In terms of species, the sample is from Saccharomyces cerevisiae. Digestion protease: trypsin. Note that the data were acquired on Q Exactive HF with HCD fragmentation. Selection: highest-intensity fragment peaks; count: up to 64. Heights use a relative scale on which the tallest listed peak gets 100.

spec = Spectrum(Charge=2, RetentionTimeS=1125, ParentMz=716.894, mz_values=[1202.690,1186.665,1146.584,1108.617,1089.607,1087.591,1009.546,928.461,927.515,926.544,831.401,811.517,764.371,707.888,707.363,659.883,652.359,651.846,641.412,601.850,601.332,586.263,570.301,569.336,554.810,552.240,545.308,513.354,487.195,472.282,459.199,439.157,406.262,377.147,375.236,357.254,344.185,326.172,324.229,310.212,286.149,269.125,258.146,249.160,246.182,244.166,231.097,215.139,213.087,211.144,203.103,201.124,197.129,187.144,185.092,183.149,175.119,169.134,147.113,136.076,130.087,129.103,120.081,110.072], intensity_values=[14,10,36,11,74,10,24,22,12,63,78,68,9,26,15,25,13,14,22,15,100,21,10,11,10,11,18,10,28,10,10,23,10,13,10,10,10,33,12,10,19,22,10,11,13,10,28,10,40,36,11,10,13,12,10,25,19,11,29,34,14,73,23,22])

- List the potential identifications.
  ETIYDGIQRPLK (very strong)

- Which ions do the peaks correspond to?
  129.103 (y(1)-H2O); 130.087 (y(1)-NH3); 136.076 (imm. Y); 147.113 (y(1)); 203.103 (a(2)); 213.087 (b(2)-H2O); 231.097 (b(2)); 326.172 (b(3)-H2O); 344.185 (b(3)); 357.254 (y(3)); 406.262 (y(7)++); 513.354 (y(4)); 545.308 (y(9)++); 601.850 (y(10)++); 641.412 (y(5)); 707.888 (prec-H2O++); 811.517 (y(7)); 926.544 (y(8)); 1089.607 (y(9)); 1202.690 (y(10))

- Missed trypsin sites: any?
  Missed sites: 0.

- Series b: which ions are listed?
  b2 and b3.